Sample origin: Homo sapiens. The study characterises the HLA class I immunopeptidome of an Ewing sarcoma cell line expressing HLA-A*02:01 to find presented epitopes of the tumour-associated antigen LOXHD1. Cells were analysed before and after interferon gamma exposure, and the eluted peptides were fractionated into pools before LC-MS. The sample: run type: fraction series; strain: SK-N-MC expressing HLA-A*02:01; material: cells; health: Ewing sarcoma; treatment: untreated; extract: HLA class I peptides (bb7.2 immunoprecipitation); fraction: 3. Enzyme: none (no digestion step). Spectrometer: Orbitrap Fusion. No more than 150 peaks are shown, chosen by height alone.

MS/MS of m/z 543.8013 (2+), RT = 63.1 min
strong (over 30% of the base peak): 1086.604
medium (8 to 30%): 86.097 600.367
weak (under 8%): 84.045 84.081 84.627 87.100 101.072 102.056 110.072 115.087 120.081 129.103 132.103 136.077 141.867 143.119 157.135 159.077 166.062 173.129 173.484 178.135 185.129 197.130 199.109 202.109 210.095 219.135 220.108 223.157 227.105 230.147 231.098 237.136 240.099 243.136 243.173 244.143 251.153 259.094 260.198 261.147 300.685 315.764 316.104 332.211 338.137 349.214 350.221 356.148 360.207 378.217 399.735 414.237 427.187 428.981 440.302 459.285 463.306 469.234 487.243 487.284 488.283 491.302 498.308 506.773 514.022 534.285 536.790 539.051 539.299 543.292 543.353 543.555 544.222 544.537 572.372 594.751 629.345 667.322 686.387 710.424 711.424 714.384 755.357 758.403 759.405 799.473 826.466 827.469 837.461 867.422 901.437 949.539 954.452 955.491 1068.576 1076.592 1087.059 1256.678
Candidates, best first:
- HLVHLPEEL - 99%
Elemental formula: C50H79N13O14 | Calculated monoisotopic mass: 1085.5869 Da | Precursor mass error: +1.0 ppm | Explained intensity: 66% | Cleavages seen: 8 of 8 | Source protein: DISP complex protein LRCH3 (LRCH3, Q96II8) | Protein positions: 207-215 | Organism: Homo sapiens | Measured neutral mass: 1085.588 Da
Peak annotations:
- imm. E-H2O, 84.045
- imm. L/I, 86.097
- imm. L/I iso1, 87.100
- imm. E, 102.056
- imm. H, 110.072
- y_1, 132.103
- a_2, 223.157
- y_2-H2O, 243.136
- b_4 2+, 244.143
- b_2, 251.153
- y_2, 261.147
- b_5 2+, 300.685
- b_3-H2O, 332.211
- internal PEE-H2O, 338.137
- b_6 2+, 349.214
- b_3, 350.221
- internal PEE, 356.148
- a_4, 459.285
- internal LVHL, 463.306
- y_4-H2O, 469.234
- y_4, 487.243
- b_4, 487.284
- b_4 iso1, 488.283
- a_5, 572.372
- b_5, 600.367
- b_7, 826.466
- b_7 iso1, 827.469
- y_8, 949.539
- precursor, 1086.604